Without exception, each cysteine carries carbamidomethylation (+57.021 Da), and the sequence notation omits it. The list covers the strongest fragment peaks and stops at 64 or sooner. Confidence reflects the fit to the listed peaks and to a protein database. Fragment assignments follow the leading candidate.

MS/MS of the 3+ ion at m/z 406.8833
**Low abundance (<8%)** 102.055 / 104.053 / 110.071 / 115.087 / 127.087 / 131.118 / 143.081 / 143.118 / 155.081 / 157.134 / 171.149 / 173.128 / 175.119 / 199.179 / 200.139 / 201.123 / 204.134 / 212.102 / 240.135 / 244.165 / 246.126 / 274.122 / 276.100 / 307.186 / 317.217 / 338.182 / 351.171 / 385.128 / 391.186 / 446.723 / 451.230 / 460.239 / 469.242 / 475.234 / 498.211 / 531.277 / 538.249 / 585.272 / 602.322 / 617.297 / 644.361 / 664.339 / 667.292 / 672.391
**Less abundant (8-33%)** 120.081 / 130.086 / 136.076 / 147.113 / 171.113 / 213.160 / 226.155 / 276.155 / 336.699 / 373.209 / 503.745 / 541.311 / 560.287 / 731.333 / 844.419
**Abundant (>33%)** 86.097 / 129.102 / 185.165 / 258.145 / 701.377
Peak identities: 147.113: y1 +K, 276.155: y2 +E, 391.186: y3 +D, 538.249: y4 +F, 667.292: y5 +E, 446.723: y7++ +PK, 475.234: y8++ +G, 503.745: y9++ +G, 560.287: y10++ +L, 213.160: b2 +VL, 129.102: y1-H2O, 130.086: y1-NH3, 258.145: y2-H2O, 185.165: a2, 127.087: int GP-CO, 143.118: int LG-CO, 155.081: int GP, 171.113: int LG, 212.102: int GGP, 226.155: int PK, 86.097: Imm-L/I, 102.055: Imm-E, 120.081: Imm-F
Sequences that fit:
* VLGGPKEFDEK: near certain
PTMs: none; Elemental formula: C55H87N13O18; Precursor error: -0.9 ppm; Cleavages seen: 9 of 10; Precursor neutral mass: 1217.628 Da; Residues whose order the peaks leave open: P5-K6

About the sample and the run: The proteins were cleaved with trypsin.